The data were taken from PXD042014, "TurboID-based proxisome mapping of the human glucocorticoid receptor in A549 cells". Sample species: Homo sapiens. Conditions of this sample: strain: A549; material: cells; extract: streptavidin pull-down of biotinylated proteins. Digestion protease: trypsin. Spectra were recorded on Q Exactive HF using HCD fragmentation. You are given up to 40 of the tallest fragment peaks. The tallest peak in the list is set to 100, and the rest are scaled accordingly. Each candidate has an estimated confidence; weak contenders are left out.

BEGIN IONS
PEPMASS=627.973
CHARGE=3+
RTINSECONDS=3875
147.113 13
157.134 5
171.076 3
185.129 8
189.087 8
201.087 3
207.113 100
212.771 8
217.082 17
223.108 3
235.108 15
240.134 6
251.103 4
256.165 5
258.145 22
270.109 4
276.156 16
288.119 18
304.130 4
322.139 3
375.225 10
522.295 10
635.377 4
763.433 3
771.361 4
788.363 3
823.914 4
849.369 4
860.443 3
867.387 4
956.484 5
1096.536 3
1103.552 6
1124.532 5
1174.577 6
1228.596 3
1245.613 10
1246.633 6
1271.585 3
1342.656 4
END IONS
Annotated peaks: none
Suggested sequence: no reliable match
Observed mass: 1880.897 Da